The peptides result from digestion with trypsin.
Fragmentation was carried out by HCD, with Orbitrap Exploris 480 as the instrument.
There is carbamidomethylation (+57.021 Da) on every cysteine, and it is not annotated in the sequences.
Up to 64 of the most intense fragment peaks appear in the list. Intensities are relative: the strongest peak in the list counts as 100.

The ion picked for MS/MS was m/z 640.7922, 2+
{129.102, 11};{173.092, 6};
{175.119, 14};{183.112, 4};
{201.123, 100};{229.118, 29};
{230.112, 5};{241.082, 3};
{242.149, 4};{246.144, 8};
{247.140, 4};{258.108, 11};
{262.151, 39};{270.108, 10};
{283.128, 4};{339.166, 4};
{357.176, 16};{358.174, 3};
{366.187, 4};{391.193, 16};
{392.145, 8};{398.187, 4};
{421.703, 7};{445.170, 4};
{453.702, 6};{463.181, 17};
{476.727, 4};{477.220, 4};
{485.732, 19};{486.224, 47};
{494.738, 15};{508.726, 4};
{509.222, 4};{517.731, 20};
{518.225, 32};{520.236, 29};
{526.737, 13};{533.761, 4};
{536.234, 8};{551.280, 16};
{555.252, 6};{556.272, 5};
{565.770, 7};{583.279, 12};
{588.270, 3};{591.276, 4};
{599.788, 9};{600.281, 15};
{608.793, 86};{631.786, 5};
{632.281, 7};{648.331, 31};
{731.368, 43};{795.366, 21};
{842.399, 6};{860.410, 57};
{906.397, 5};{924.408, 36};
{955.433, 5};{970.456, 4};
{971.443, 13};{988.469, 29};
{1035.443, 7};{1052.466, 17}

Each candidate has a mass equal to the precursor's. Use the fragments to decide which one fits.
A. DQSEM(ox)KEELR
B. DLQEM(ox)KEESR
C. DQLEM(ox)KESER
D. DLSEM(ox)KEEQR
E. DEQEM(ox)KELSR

Final answer: B, DLQEM(ox)KEESR.

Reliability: 99%
Assignments: 175.12 is y1, 201.12 is a2, 229.12 is b2, 230.11 is internal QE-CO, 242.15 is internal LQ, 258.11 is internal QE, 262.15 is y2, 339.17 is b3-H2O, 357.18 is b3, 366.19 is y6-CH4SO^2+, 391.19 is y3, 398.19 is y6^2+, 453.70 is y7-H2O^2+, 486.22 is b4, 494.74 is y8-CH4SO^2+, 517.73 is y8-H2O^2+, 518.23 is y8-NH3^2+, 520.24 is y4, 526.74 is y8^2+, 551.28 is y9-CH4SO^2+, 583.28 is y9^2+, 608.79 is p-CH4SO^2+, 631.79 is p-H2O^2+, 632.28 is p-NH3^2+, 648.33 is y5, 731.37 is y6-CH4SO, 795.37 is y6, 860.41 is y7-CH4SO, 906.40 is y7-H2O, 924.41 is y7, 955.43 is b8-CH4SO, 988.47 is y8-CH4SO, 1035.44 is y8-NH3, 1052.47 is y8